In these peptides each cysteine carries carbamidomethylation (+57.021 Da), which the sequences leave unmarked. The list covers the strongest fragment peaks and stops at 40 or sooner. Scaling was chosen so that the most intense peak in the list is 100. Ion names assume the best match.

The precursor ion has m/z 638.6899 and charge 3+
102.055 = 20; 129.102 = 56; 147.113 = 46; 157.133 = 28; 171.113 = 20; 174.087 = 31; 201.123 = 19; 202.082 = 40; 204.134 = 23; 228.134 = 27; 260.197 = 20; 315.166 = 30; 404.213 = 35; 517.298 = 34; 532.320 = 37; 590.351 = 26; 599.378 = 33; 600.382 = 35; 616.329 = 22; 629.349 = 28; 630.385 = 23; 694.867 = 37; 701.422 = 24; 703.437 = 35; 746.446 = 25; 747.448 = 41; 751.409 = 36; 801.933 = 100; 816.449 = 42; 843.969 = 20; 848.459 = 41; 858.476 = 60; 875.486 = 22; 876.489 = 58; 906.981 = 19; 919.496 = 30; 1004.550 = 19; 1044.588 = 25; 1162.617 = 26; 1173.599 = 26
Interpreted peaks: Imm-E at 102.055; y1-H2O at 129.102; y1 at 147.113; b2 at 228.134; y5 at 590.351; y6 at 703.437; y15++ at 843.969
Candidates:
* LNTNNELAEVIILSDKK, 0.90
Calculated mass: 1913.0470 Da | Precursor error: +0.5 ppm | Explained intensity: 17% | Bond coverage: 4 of 16 | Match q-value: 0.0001 | Neutral mass: 1913.048 Da | Stretches of unproven order: L1-N2, T3-I11, L13-K16
Probable second peptide in the scan: NSLTLSKEEVDALIAEGK, 3+, precursor 639.67. Ions: b2 at 202.082; y2 at 204.134; b3 at 315.166; y4 at 404.213; y5 at 517.298; b6 at 616.329; y6 at 630.385; y7 at 701.422; y8 at 816.449; y11 at 1173.599

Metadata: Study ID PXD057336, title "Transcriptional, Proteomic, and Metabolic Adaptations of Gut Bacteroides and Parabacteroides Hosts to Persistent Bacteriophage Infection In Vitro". Digestion protease: trypsin. Acquisition: HCD on Orbitrap Exploris 480.